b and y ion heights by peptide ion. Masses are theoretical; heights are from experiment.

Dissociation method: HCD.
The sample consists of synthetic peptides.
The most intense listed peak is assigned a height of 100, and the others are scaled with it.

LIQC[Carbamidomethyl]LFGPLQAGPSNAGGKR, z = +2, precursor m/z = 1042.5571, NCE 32
175.119; 16 (y1) | 227.175; 10 (b2) | 303.214; 2 (y2) | 355.234; 23 (b3) |
360.235; 4 (y3) | 417.257; 10 (y4) | 488.294; 9 (y5) | 515.265; 27 (b4) |
521.773; 1 (y11^2) | 602.337; 5 (y6) | 626.841; 6 (y13^2) | 628.349; 12 (b5) |
655.352; 8 (y14^2) | 689.369; 3 (y7) | 728.886; 7 (y15^2) | 775.417; 8 (b6) |
785.428; 5 (y16^2) | 786.422; 20 (y8) | 832.439; 7 (b7) | 843.443; 53 (y9) |
865.444; 7 (y17^2) | 914.480; 49 (y10) | 929.491; 12 (b8) | 986.015; 2 (y19^2) |
1042.539; 96 (y11) | 1155.623; 4 (y12) | 1241.671; 3 (b11) | 1252.676; 57 (y13) |
1309.697; 100 (y14) | 1456.766; 53 (y15) | 1569.850; 12 (y16) | 1729.880; 9 (y17) |
1857.939; 1 (y18)

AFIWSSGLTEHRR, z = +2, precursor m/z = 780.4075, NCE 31
175.119; 79 (y1) | 219.113; 100 (b2) | 331.220; 7 (y2) | 332.197; 55 (b3) |
406.230; 4 (y6^2) | 434.741; 12 (y7^2) | 468.279; 56 (y3) | 478.257; 7 (y8^2) |
518.276; 21 (b4) | 521.773; 11 (y9^2) | 605.308; 10 (b5) | 614.813; 52 (y10^2) |
671.355; 56 (y11^2) | 692.340; 3 (b6) | 698.369; 11 (y5) | 744.889; 14 (y12^2) |
749.362; 11 (b7) | 862.446; 5 (b8) | 955.507; 14 (y8) | 1042.539; 28 (y9) |
1092.536; 3 (b10) | 1228.618; 27 (y10) | 1229.595; 15 (b11) | 1341.702; 3 (y11) |
1385.696; 26 (b12)

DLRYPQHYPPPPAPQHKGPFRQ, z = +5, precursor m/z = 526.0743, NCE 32
358.510; 6 (b8^3) | 365.533; 17 (y9^3) | 366.711; 1 (y6^2) | 390.861; 8 (b9^3) |
423.212; 6 (b10^3) | 435.241; 13 (y7^2) | 453.914; 2 (y12^3) | 455.730; 20 (b7^2) |
486.265; 1 (y13^3) | 499.270; 3 (y8^2) | 518.616; 2 (y14^3) | 537.262; 100 (b8^2) |
547.299; 3 (y4) | 547.796; 78 (y9^2) | 583.315; 13 (y10^2) | 585.788; 90 (b9^2) |
604.320; 16 (y5) | 631.841; 38 (y11^2) | 634.315; 9 (b10^2) | 680.368; 6 (y12^2) |
732.415; 5 (y6) | 773.394; 2 (b6) | 869.474; 4 (y7) | 910.453; 1 (b7) |
1073.516; 2 (b8)

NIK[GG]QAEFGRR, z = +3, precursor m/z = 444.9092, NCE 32
175.119; 11 (y1) | 228.134; 3 (b2) | 268.159; 9 (y4^2) | 332.680; 2 (y5^2) |
368.198; 9 (y6^2) | 432.228; 37 (y7^2) | 470.272; 1 (b3) | 535.310; 4 (y4) |
553.297; 100 (y8^2) | 609.839; 25 (y9^2) | 735.390; 3 (y6) | 863.448; 2 (y7)

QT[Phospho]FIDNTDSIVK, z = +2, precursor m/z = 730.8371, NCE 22
147.113; 19 (y1) | 246.181; 18 (y2) | 310.080; 12 (b2) | 359.265; 5 (y3) |
446.297; 12 (y4) | 457.148; 6 (b3) | 561.324; 8 (y5) | 570.232; 21 (b4) |
662.372; 19 (y6) | 685.259; 6 (b5) | 776.415; 28 (y7) | 891.442; 100 (y8) |
1004.526; 36 (y9) | 1151.594; 15 (y10) | 1314.561; 5 (b11)

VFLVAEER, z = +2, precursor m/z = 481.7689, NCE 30
175.119; 6 (y1) | 247.144; 50 (b2) | 304.162; 14 (y2) | 360.228; 12 (b3) |
433.204; 5 (y3) | 504.241; 43 (y4) | 603.310; 59 (y5) | 716.394; 100 (y6) |
863.462; 18 (y7)

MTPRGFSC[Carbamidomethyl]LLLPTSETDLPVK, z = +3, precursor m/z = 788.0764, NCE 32
147.113; 7 (y1) | 233.095; 5 (b2) | 246.181; 2 (y2) | 343.234; 30 (y3) |
456.318; 19 (y4) | 469.205; 7 (b8^2) | 486.249; 2 (b4) | 525.747; 11 (b9^2) |
543.787; 30 (y10^2) | 571.345; 3 (y5) | 582.289; 3 (b10^2) | 600.330; 4 (y11^2) |
672.393; 7 (y6) | 690.339; 2 (b6) | 777.371; 3 (b7) | 801.435; 6 (y7) |
888.467; 21 (y8) | 937.402; 21 (b8) | 989.515; 17 (y9) | 1050.486; 45 (b9) |
1065.567; 1 (y19^2) | 1086.568; 100 (y10) | 1163.570; 44 (b10) | 1199.652; 11 (y11) |
1276.654; 29 (b11) | 1312.736; 2 (y12)

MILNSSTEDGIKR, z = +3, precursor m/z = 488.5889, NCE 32
175.119; 41 (y1) | 237.163; 10 (y4^2) | 245.132; 85 (b2) | 294.677; 7 (y5^2) |
303.214; 16 (y2) | 358.216; 6 (b3) | 359.198; 6 (y6^2) | 409.722; 21 (y7^2) |
416.298; 4 (y3) | 453.238; 27 (y8^2) | 473.319; 72 (y4) | 496.754; 69 (y9^2) |
553.775; 90 (y10^2) | 588.346; 53 (y5) | 610.318; 97 (y11^2) | 666.859; 12 (y12^2) |
717.389; 49 (y6) | 818.437; 67 (y7) | 905.469; 66 (y8) | 992.501; 100 (y9) |
1106.544; 35 (y10)

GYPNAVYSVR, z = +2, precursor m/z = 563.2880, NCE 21
221.092; 3 (b2) | 453.246; 100 (y8^2) | 524.283; 3 (y4) | 602.293; 1 (b6) |
623.351; 2 (y5) | 694.388; 2 (y6) | 808.431; 2 (y7) | 905.484; 9 (y8)

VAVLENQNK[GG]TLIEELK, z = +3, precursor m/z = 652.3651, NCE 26
147.113; 6 (y1) | 171.113; 63 (b2) | 260.197; 10 (y2) | 270.181; 25 (b3) |
383.265; 7 (b4) | 389.239; 7 (y3) | 518.282; 18 (y4) | 544.322; 4 (y8^2) |
601.343; 4 (y9^2) | 631.366; 20 (y5) | 665.372; 4 (y10^2) | 722.394; 22 (y11^2) |
744.450; 15 (y6) | 786.915; 46 (y12^2) | 843.457; 83 (y13^2) | 845.498; 33 (y7) |
892.991; 100 (y14^2) | 928.510; 46 (y15^2) | 1087.636; 4 (y8) | 1201.679; 5 (y9)